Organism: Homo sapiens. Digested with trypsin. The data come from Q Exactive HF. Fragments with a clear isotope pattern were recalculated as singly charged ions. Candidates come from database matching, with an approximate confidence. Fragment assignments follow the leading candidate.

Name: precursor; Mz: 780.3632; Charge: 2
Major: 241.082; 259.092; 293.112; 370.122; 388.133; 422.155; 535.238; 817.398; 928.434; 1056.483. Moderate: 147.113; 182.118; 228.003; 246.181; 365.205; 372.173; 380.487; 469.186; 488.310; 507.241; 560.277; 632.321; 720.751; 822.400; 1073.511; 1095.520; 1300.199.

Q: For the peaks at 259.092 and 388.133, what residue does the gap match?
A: The two peaks differ by 129.041; this matches glutamate (E), residue mass 129.043.

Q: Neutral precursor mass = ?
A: Subtract 1.00728 from the m/z and multiply the result by 2: 1558.712 Da.

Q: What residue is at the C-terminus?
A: That is lysine (K).

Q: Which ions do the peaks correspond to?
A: 147.113: y1 +K; 632.321: y5; 817.398: y7 +GQ; 1073.511: y9 +QQ; 259.092: b2 +EE; 388.133: b3 +E; 372.173: y6-NH3++; 928.434: y8-NH3; 1056.483: y9-NH3; 241.082: b2-H2O; 370.122: b3-H2O; 469.186: b4-H2O

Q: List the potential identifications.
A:
* EEEVQQGQQDLEK: confident, 99%

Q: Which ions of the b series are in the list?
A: b2 and b3.

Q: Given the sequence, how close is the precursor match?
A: The computed m/z is 780.3628; the error is therefore +0.5 ppm.